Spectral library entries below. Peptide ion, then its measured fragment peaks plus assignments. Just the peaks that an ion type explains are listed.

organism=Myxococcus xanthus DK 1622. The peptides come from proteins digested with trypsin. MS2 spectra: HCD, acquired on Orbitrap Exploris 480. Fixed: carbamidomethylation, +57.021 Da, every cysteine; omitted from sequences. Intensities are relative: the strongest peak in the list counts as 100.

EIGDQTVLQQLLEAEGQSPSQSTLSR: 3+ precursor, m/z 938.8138
875.459(100%) y8+, 962.489(70%) y9+, 1147.570(47%) y11+, 1276.622(23%) y12+, 1347.651(22%) y13+, 1112.544(20%) b10+, 1476.692(16%) y14+, 1225.652(16%) b11+, 1090.547(16%) y10+, 743.356(15%) b7+
438.229(15%) y8++, 262.153(14%) y2+, 563.321(13%) y5+, 984.510(10%) b9+, 626.282(9%) b6-H2O+, 481.750(9%) y9++, 856.450(8%) b8+, 778.400(8%) y7+, 838.439(8%) b8-H2O+, 674.340(6%) y13++
1207.639(6%) b11-H2O+, 1208.617(5%) b11-NH3+, 525.237(5%) b5-H2O+, 966.486(5%) b9-H2O+, 543.243(5%) b5+, 356.220(5%) internal LLE, 1589.802(5%) y15+, 472.749(5%) y9-H2O++, 370.209(5%) internal LQQ, 1094.553(5%) b10-H2O+
1095.528(4%) b10-NH3+, 1338.713(4%) b12+, 315.131(4%) internal EGQ, 476.281(4%) y4+, 258.109(4%) internal AEG
Reliability: highly likely

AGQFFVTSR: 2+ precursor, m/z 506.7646
756.406(100%) y6+, 609.336(91%) y5+, 462.268(51%) y4+, 363.199(39%) y3+, 257.125(36%) b3+, 433.731(26%) y7-H2O++, 262.151(8%) y2+, 404.193(8%) b4+, 867.437(7%) y7-NH3+, 941.492(6%) y8+
376.199(5%) a4+, 884.465(4%) y7+, 295.144(4%) internal FF, 333.157(4%) internal GQF, 497.763(4%) precursor-H2O++, 346.174(4%) y3-NH3+, 305.171(3%) y5++, 267.151(3%) internal FF-CO, 276.134(2%) internal QF, 551.261(2%) b5+
739.383(2%) y6-NH3+
Reliability: almost certain

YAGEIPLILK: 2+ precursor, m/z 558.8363
882.567(100%) y8+, 583.419(62%) y5+, 953.605(37%) y9+, 696.503(21%) y6+, 324.229(17%) internal IPL, 421.173(11%) b4+, 292.130(9%) b3+, 260.198(8%) y2+, 373.282(8%) y3+, 258.108(8%) internal AGE
437.311(7%) internal IPLI, 825.542(6%) y7+, 393.176(4%) a4+, 300.156(3%) internal GEI, 371.191(3%) internal AGEI, 397.208(2%) internal GEIP, 864.551(2%) y8-H2O+, 550.322(2%) precursor-NH3++
Reliability: almost certain